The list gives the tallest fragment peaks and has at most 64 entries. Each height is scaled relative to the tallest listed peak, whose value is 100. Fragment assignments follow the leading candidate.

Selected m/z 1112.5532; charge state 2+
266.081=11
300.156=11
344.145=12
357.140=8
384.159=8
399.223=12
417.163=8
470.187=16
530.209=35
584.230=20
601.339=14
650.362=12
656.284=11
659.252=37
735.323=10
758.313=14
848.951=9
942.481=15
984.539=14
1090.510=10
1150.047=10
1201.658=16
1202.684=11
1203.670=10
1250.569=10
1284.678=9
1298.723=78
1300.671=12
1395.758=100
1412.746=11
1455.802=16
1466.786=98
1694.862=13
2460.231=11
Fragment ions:
* 984.539 = y8
* 1395.758 = y12
* 1466.786 = y13
* 344.145 = b3
* 530.209 = b5
* 659.252 = b6
* 758.313 = b7
* 300.156 = internal-EVA
* 417.163 = internal-ETGE
Candidate sequences:
1. [+42.0106]-AETGEEVAPNTVEEPLDLIR, 90%
Modified residues: acetylation on the N-terminus
Formula: C95H154N24O37
Theoretical neutral mass: 2223.0907 Da
Error: +0.5 ppm
Cleavages seen: 6 of 19
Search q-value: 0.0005
Species: Nematostella vectensis
Measured neutral mass: 2223.092 Da

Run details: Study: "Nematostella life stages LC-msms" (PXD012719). This sample is of Nematostella vectensis origin. The protease used was trypsin. MS instrument: Q Exactive. Where isotope peaks gave a fragment's charge, it was converted to its singly charged m/z.